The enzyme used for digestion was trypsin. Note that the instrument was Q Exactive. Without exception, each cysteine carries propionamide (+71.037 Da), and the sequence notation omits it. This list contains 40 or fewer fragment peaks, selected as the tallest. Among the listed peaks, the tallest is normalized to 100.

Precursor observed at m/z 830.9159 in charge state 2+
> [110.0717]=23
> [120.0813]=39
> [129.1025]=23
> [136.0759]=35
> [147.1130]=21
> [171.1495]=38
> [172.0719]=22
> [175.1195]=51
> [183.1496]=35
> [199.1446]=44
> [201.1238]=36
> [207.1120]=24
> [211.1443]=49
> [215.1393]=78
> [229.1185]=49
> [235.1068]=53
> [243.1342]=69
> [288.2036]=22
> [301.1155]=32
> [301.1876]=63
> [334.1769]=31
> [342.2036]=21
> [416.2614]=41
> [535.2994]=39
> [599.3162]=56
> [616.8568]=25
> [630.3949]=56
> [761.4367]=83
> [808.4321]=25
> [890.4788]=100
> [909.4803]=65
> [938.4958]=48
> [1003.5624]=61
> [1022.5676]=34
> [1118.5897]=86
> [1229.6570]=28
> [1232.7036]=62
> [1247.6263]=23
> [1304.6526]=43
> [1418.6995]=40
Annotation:
m/z 175.1195: y1 +R
m/z 288.2036: y2 +L
m/z 416.2614: y3 +Q
m/z 630.3949: y5 +TI
m/z 761.4367: y6 +M
m/z 890.4788: y7 +E
m/z 1003.5624: y8 +L
m/z 1118.5897: y9 +D
m/z 1247.6263: y10 +E
m/z 1304.6526: y11 +G
m/z 1418.6995: y12 +N
m/z 243.1342: b2 +LE
m/z 215.1393: a2
m/z 172.0719: int NG
m/z 301.1155: int ENG
Proposed peptide: LENGEDLEMTIQLR [99%]
PTMs: none | Precursor mass error: +2.1 ppm | Cleavages seen: 11 of 13 | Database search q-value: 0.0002 | Neutral mass: 1659.817 Da | Stretches of unproven order: L1-E2, T10-I11
Likely also present: LDLSPLLTTATPHPGK, charge 2, m/z 830.96; its peaks: y1 147.1130, b2 229.1185, y3 301.1876, b3 342.2036, y5 535.2994, y8 808.4321, y9 909.4803, y10 1022.5676, y12 1232.7036